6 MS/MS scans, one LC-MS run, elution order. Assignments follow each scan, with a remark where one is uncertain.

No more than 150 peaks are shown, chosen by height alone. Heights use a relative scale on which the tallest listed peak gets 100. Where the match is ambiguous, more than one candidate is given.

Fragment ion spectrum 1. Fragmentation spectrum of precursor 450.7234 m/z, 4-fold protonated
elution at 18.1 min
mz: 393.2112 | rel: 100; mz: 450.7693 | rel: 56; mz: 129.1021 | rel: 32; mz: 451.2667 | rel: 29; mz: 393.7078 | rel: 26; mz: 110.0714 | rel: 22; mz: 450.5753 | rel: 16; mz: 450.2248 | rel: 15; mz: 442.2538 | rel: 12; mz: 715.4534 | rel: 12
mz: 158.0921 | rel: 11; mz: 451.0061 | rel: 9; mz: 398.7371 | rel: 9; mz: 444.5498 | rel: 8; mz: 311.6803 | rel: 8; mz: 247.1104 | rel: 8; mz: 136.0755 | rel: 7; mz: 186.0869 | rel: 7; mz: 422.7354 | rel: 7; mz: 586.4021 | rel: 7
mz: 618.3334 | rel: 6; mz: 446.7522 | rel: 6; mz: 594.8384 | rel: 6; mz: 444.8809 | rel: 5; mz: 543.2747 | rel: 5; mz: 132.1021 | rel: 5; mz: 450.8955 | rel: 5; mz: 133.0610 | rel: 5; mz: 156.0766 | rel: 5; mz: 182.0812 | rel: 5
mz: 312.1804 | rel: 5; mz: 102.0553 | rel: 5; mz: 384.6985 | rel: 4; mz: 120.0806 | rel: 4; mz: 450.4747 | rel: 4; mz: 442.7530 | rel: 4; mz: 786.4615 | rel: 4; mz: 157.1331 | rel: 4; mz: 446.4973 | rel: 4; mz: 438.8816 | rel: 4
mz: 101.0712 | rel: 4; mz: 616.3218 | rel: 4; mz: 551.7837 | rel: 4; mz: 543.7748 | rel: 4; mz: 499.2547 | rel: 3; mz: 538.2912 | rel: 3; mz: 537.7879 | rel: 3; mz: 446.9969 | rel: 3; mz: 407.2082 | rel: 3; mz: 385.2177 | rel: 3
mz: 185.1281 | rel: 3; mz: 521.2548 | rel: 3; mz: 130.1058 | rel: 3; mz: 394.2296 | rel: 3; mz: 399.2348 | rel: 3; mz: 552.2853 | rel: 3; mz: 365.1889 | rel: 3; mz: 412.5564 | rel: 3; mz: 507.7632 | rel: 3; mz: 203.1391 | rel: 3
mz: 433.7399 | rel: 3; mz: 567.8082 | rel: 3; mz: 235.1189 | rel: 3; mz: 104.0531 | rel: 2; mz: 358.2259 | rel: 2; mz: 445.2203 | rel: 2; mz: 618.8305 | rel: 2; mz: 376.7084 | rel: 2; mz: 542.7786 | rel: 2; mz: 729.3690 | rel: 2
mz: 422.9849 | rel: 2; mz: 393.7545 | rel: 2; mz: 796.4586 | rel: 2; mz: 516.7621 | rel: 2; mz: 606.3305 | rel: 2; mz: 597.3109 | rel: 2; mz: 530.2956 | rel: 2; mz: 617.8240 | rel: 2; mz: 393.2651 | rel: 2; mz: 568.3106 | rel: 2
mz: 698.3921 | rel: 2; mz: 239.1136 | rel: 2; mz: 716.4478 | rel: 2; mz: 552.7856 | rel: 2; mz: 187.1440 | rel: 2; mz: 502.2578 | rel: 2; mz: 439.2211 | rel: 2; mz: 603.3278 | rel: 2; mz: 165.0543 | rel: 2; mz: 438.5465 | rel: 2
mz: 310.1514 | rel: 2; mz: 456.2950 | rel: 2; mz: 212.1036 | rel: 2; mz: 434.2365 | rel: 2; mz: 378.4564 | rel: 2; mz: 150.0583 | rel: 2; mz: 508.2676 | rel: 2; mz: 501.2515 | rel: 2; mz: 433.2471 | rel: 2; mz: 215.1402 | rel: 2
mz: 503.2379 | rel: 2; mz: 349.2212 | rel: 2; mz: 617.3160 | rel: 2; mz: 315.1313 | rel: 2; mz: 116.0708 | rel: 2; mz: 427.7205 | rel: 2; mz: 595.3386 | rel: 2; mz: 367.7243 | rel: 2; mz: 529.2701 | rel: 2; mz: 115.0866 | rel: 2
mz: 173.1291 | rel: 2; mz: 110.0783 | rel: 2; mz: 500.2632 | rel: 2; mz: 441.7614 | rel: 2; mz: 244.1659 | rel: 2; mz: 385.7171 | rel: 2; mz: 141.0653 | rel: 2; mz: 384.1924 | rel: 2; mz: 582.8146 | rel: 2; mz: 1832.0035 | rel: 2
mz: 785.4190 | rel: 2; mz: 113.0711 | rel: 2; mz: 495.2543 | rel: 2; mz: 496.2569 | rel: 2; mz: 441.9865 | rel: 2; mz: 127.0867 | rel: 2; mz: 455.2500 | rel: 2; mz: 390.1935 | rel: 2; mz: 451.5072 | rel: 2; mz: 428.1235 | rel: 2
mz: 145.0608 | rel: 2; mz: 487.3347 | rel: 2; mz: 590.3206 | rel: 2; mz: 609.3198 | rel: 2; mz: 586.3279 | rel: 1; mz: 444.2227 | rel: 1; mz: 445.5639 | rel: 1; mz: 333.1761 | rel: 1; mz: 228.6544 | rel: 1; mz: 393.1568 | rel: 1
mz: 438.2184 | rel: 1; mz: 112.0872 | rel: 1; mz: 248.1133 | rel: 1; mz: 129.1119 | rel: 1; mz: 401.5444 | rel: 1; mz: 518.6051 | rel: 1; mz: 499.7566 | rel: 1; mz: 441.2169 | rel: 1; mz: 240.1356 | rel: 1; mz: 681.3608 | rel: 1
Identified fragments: nothing assigned
Suggested sequence: none found

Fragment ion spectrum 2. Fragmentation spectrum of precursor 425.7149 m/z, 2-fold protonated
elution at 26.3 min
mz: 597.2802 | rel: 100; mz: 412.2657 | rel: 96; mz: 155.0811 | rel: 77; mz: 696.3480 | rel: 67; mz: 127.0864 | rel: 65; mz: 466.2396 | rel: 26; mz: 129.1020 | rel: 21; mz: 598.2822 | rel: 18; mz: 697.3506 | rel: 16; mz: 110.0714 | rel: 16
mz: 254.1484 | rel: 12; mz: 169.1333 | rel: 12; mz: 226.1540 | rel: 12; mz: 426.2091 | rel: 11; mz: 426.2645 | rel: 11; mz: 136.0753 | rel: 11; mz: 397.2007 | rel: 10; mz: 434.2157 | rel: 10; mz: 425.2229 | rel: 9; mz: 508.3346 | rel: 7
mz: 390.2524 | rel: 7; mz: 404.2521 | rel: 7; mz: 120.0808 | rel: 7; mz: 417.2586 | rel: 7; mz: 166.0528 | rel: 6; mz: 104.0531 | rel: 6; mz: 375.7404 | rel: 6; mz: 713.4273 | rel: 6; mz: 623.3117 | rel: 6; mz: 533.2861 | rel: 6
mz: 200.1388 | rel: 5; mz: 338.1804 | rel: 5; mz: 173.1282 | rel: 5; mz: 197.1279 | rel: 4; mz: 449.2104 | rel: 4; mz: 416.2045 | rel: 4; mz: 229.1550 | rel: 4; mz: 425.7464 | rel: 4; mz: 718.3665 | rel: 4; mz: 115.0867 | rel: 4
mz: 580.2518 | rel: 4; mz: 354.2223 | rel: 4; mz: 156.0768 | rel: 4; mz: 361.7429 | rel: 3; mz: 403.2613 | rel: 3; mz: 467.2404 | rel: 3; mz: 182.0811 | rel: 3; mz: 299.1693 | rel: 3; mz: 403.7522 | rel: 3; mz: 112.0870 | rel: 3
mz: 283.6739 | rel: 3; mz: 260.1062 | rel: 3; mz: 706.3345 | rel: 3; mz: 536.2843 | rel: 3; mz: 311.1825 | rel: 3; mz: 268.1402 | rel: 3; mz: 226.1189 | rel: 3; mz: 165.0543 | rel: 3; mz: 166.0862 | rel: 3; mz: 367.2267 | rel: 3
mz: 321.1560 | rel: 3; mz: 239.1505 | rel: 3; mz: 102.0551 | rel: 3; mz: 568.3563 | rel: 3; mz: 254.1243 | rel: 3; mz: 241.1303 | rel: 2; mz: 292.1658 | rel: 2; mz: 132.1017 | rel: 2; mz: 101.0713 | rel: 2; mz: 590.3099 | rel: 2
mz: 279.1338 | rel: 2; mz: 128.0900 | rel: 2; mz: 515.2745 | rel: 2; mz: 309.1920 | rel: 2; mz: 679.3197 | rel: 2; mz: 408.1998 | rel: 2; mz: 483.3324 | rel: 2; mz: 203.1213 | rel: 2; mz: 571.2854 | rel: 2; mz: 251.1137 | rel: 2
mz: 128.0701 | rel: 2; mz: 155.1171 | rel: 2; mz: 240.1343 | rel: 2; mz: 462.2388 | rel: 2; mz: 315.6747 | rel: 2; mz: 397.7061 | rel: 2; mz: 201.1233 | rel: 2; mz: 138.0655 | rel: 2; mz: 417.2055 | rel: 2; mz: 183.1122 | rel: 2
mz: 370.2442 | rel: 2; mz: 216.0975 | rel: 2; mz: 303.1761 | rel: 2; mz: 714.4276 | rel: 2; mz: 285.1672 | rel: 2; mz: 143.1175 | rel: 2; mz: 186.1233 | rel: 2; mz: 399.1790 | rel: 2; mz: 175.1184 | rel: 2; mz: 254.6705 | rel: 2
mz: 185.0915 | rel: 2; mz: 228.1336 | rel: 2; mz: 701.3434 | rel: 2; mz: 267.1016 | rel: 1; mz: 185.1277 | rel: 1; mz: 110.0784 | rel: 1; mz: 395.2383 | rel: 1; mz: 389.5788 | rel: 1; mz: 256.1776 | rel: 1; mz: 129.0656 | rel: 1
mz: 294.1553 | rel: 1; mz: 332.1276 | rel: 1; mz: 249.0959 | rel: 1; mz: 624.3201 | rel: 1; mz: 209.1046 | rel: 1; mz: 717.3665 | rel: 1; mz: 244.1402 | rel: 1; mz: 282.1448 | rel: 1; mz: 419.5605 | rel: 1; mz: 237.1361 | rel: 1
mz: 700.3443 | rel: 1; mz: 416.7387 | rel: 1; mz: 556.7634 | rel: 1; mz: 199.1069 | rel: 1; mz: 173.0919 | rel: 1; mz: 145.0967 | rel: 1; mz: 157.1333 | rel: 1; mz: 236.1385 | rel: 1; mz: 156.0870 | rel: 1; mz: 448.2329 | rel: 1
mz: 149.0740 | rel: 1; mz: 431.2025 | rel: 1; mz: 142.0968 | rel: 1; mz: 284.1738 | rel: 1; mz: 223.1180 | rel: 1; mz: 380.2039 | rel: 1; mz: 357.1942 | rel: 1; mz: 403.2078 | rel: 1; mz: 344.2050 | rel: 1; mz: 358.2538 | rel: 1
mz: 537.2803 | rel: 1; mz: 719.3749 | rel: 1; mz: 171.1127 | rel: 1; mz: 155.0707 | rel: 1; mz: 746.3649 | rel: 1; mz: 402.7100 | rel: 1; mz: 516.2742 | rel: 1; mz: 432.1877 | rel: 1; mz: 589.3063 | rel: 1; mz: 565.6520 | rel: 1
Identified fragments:
* 182.08 = y1 +Y
* 338.18 = y2 +R
* 466.24 = y3 +Q
* 597.28 = y4 +M
* 696.35 = y5 +V
* 397.20 = y6++ +P
* 155.08 = b2 +GP
* 254.15 = b3 +V
* 321.16 = y2-NH3
* 449.21 = y3-NH3
* 580.25 = y4-NH3
* 679.32 = y5-NH3
* 236.14 = b3-H2O
* 127.09 = a2
* 226.15 = a3
* 169.13 = int. PV-CO
* 197.13 = int. PV
* 260.11 = int. MQ
* 285.17 = int. QR
* 416.20 = int. MQR
* 515.27 = int. VMQR
* 101.07 = Q immonium
* 104.05 = M immonium
* 112.09 = R-NH3 immonium
* 136.08 = Y immonium
* 128.09 = a2 isotope
* 397.71 = y6++ isotope
* 417.21 = int. MQR isotope
* 467.24 = y3 isotope
* 516.27 = int. VMQR isotope
* 598.28 = y4 isotope
* 697.35 = y5 isotope
Suggested sequence: GPVMQRY
Conf.: 0.95
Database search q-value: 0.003

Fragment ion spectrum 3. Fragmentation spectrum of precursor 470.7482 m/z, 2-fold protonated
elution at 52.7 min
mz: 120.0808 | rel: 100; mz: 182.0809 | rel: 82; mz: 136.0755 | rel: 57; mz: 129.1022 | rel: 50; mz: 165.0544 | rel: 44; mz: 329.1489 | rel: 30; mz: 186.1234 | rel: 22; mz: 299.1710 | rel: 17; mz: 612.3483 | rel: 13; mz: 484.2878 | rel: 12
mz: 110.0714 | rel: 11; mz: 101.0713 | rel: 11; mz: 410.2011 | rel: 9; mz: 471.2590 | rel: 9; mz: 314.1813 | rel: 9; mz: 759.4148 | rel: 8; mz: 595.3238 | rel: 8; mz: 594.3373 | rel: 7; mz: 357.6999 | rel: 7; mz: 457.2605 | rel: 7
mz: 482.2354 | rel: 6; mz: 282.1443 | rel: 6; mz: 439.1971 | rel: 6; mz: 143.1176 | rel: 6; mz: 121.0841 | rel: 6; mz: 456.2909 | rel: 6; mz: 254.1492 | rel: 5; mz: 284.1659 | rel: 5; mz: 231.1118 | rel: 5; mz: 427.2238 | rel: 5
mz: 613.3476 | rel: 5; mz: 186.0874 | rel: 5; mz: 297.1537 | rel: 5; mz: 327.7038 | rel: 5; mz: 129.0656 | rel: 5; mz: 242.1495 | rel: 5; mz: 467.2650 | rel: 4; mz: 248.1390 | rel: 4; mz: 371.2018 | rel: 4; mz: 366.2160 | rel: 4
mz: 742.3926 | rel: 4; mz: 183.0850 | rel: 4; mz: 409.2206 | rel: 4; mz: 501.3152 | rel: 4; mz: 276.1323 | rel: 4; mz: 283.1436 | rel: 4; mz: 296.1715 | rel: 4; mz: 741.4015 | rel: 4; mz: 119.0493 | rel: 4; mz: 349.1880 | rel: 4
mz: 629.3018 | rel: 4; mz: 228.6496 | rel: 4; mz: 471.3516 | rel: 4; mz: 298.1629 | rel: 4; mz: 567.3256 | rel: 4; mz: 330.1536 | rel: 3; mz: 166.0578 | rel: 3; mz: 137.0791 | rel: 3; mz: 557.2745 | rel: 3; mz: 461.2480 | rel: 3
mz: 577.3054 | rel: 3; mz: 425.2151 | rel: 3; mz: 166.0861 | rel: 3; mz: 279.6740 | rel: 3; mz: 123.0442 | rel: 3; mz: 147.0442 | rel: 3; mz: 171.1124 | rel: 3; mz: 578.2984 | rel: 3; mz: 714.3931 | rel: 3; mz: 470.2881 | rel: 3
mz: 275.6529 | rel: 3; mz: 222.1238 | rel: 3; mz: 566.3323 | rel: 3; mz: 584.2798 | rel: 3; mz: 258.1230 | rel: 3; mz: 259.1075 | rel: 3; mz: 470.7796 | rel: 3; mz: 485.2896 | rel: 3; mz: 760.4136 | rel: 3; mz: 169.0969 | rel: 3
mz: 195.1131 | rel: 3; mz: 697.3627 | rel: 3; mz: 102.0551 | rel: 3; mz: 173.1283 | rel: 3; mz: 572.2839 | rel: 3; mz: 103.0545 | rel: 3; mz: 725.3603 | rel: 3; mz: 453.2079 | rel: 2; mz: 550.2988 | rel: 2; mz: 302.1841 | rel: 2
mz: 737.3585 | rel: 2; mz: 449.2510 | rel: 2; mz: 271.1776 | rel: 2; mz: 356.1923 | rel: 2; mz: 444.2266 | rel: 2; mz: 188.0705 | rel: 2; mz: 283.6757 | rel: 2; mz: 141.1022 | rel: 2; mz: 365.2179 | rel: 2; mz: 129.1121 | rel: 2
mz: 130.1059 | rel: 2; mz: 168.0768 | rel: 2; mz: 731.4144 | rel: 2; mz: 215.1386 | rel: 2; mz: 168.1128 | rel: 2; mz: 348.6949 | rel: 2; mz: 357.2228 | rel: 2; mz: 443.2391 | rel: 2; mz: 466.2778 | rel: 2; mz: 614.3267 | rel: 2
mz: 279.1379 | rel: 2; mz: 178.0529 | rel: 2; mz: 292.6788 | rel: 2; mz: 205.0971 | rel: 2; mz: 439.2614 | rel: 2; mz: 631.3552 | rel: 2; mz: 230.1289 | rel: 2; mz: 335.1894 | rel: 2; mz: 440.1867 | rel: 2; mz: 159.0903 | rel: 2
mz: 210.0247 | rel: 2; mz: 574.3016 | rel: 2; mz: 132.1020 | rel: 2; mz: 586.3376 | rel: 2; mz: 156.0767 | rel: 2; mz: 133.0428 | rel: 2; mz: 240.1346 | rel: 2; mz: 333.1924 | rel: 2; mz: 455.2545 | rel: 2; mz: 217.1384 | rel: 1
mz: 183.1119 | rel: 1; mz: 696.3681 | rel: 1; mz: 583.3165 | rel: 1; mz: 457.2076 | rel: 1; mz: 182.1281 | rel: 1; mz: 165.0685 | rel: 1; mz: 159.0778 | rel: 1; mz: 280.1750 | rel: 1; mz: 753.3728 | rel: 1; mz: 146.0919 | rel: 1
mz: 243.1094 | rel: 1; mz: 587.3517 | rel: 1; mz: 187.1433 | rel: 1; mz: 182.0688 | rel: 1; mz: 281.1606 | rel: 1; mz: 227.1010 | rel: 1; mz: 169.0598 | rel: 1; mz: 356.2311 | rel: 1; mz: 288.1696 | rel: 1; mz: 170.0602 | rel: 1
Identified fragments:
* 182.08 = y1 +Y
* 329.15 = y2 +F
* 457.21 = y3 +Q
* 186.12 = b2 +GK
* 314.18 = b3 +Q
* 371.20 = b4 +G
* 484.29 = b5 +I
* 612.35 = b6 +Q
* 759.41 = b7 +F
* 439.20 = y3-H2O
* 168.11 = b2-H2O
* 169.10 = b2-NH3
* 296.17 = b3-H2O
* 297.15 = b3-NH3
* 466.28 = b5-H2O
* 467.27 = b5-NH3
* 594.34 = b6-H2O
* 595.32 = b6-NH3
* 298.16 = b6-NH3++
* 741.40 = b7-H2O
* 742.39 = b7-NH3
* 456.29 = a5
* 731.41 = a7
* 143.12 = int. GI-CO
* 171.11 = int. GI
* 186.09 = int. QG
* 242.15 = int. IQ
* 248.14 = int. QF-CO
* 276.13 = int. QF
* 299.17 = int. QGI
* 101.07 = Q immonium
* 120.08 = F immonium
* 136.08 = Y immonium
* 121.08 = F immonium isotope
* 137.08 = Y immonium isotope
* 183.09 = y1 isotope
* 330.15 = y2 isotope
* 485.29 = b5 isotope
* 613.35 = b6 isotope
* 760.41 = b7 isotope
Suggested sequence: GKQGIQFY
Conf.: 0.95
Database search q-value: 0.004

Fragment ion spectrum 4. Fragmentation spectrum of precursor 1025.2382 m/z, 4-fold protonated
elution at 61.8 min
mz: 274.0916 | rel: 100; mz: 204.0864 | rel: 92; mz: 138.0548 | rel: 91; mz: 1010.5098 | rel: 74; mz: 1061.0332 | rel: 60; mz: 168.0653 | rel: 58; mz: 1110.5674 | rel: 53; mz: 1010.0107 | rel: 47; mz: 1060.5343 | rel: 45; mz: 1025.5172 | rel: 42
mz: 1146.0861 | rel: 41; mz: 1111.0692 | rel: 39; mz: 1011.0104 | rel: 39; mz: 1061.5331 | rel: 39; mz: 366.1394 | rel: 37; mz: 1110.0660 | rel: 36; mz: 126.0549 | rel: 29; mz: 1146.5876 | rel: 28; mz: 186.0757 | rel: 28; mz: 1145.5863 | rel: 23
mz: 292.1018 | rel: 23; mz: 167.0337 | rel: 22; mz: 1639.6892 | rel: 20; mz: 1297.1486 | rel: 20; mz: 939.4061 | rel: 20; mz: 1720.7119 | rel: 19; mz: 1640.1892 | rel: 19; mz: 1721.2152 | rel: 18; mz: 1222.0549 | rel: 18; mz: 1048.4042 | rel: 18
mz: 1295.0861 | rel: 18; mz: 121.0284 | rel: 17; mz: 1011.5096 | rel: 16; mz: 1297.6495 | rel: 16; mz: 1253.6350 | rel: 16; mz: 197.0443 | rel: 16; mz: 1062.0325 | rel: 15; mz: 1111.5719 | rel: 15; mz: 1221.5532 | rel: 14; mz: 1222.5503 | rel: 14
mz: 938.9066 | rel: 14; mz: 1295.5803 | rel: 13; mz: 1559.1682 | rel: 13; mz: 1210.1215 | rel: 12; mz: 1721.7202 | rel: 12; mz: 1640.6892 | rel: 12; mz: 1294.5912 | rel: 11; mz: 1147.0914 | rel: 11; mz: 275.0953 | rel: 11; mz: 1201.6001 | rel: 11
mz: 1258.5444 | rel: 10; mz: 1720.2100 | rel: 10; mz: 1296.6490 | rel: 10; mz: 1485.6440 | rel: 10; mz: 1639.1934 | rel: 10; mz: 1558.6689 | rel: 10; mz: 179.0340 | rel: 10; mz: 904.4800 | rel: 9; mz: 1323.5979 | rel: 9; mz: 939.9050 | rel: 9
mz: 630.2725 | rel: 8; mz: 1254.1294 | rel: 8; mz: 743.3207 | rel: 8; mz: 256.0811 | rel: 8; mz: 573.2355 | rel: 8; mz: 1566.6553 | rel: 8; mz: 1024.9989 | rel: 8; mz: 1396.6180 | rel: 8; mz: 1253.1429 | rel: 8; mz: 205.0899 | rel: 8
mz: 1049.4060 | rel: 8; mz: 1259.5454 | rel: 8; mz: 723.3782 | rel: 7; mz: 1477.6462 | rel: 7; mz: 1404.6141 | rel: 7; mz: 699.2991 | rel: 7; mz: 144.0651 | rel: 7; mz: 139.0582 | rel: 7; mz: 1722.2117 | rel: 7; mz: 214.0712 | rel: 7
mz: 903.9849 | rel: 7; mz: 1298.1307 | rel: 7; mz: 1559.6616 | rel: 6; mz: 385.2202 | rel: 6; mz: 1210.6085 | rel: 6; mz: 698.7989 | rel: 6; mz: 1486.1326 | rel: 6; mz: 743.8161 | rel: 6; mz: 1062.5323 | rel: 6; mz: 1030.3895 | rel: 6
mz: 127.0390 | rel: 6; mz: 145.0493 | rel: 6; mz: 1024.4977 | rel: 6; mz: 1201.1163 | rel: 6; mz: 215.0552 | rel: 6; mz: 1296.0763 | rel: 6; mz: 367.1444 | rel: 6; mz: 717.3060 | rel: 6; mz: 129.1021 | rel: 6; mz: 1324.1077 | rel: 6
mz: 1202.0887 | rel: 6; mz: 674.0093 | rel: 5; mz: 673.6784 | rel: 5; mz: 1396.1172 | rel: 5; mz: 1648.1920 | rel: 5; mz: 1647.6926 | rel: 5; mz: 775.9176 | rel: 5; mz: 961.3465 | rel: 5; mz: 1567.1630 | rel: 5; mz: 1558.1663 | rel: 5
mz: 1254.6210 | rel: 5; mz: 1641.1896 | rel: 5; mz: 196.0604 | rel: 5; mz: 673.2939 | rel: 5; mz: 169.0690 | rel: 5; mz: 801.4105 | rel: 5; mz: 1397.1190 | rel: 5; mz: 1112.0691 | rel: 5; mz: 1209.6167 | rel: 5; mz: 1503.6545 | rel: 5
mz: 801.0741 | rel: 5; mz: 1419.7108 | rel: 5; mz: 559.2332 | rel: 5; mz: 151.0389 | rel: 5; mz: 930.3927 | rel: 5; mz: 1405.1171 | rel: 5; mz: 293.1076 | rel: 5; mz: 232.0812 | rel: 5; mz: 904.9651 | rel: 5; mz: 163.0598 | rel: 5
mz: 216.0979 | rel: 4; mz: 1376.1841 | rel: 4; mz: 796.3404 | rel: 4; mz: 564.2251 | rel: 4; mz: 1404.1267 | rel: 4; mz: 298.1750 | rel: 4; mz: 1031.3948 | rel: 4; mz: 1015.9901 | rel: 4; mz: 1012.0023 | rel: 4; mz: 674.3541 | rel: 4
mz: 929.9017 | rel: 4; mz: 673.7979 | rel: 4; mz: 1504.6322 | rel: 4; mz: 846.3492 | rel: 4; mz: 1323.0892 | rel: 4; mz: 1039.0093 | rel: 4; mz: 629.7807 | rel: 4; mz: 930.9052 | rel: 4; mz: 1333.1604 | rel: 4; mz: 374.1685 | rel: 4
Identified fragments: nothing assigned
Suggested sequence: no confident match

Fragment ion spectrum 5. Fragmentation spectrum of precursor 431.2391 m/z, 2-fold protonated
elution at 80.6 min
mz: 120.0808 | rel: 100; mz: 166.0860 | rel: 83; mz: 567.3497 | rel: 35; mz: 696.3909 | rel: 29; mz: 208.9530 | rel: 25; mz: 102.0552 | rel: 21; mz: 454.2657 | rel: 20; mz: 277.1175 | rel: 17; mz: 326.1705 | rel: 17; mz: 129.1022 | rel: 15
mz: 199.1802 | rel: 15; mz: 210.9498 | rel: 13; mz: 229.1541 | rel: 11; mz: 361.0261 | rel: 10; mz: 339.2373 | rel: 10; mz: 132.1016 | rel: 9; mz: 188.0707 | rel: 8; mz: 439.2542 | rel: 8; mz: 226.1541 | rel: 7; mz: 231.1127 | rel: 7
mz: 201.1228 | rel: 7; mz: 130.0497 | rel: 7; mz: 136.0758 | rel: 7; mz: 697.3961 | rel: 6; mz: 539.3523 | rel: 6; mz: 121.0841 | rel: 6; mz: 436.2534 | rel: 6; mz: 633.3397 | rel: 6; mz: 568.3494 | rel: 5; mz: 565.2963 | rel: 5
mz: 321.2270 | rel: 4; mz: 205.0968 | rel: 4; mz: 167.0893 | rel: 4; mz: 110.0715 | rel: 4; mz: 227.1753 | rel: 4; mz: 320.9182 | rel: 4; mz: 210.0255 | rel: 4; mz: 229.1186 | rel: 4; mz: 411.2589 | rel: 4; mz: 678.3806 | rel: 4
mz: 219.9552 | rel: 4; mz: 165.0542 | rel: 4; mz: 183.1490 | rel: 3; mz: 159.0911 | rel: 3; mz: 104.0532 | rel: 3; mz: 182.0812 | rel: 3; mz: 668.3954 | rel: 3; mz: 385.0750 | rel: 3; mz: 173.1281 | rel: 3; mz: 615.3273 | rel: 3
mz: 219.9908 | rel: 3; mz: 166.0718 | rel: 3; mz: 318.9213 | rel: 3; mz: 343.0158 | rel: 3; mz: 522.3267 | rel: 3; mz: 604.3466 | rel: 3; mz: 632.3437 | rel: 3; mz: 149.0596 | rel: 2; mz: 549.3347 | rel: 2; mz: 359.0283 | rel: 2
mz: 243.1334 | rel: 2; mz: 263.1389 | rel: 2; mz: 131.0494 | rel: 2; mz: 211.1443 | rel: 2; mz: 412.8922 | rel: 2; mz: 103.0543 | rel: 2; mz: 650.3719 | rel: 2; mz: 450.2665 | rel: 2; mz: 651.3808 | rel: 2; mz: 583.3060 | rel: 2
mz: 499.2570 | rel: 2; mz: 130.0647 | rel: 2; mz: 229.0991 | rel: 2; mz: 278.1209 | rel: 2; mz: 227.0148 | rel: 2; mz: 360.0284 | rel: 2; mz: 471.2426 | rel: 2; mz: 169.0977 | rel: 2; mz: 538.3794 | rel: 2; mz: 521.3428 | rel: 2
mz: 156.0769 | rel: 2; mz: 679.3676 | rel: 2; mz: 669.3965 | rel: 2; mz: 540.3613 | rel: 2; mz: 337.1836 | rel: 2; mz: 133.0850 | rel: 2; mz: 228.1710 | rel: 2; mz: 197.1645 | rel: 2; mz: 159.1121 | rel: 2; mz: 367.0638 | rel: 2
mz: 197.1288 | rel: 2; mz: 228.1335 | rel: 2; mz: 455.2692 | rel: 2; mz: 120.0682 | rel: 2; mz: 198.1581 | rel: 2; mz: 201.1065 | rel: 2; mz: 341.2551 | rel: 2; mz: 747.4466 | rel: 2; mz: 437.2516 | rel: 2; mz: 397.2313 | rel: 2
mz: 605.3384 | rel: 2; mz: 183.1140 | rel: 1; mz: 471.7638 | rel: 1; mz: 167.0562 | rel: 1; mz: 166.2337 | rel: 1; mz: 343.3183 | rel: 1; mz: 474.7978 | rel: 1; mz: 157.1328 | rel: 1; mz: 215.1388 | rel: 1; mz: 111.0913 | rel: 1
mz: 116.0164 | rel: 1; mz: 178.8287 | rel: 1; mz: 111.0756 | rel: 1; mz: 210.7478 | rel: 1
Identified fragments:
* 166.09 = y1 +F
* 226.15 = b2 +KP
* 339.24 = b3 +L
* 454.27 = b4 +D
* 567.35 = b5 +I
* 696.39 = b6 +E
* 277.12 = y2-H2O
* 321.23 = b3-H2O
* 436.25 = b4-H2O
* 549.33 = b5-H2O
* 678.38 = b6-H2O
* 679.37 = b6-NH3
* 198.16 = a2
* 539.35 = a5
* 668.40 = a6
* 183.15 = int. PL-CO
* 201.12 = int. LD-CO
* 211.14 = int. PL
* 215.14 = int. IE-CO
* 229.12 = int. LD
* 243.13 = int. IE
* 326.17 = int. PLD
* 439.25 = int. PLDI
* 471.24 = int. LDIE
* 102.06 = E immonium
* 120.08 = F immonium
* 121.08 = F immonium isotope
* 167.09 = y1 isotope
* 278.12 = y2-H2O isotope
* 455.27 = b4 isotope
* 568.35 = b5 isotope
* 669.40 = a6 isotope
* 697.40 = b6 isotope
Suggested sequence: KPLDIEF
Conf.: 0.80

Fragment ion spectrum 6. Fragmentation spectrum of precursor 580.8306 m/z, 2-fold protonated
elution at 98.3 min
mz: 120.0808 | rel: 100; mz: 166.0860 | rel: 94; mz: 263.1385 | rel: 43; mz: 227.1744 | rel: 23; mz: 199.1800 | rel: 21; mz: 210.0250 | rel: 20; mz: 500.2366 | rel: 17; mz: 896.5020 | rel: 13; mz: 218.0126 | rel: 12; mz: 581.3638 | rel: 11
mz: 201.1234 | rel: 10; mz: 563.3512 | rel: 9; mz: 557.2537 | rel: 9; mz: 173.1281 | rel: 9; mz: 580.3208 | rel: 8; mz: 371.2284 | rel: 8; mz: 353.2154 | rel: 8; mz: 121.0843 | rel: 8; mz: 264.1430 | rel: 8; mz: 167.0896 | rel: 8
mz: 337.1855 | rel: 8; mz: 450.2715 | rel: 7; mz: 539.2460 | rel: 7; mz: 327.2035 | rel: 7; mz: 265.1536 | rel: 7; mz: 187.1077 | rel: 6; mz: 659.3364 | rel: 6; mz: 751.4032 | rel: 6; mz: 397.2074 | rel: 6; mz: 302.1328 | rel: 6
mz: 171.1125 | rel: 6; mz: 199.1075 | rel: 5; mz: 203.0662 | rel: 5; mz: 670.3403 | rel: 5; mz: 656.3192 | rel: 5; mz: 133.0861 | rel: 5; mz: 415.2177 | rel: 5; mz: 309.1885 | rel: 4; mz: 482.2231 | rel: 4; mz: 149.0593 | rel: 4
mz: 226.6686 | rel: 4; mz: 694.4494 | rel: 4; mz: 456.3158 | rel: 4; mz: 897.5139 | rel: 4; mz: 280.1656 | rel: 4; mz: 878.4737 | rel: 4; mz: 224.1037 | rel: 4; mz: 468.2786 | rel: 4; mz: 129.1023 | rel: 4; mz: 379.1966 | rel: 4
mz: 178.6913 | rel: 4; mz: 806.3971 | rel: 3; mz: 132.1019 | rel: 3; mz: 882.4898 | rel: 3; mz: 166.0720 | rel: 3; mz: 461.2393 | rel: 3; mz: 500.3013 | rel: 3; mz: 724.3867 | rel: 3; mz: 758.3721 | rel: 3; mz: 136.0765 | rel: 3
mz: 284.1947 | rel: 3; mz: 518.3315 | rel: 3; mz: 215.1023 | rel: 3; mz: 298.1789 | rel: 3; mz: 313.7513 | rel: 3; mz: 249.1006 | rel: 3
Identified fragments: nothing assigned
Suggested sequence: no peptide assigned

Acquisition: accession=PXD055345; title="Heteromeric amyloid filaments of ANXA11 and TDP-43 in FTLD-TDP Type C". The origin of the sample is Homo sapiens. The proteins underwent chymotrypsin digestion. The spectra come from Q Exactive Plus, and fragmentation was by HCD.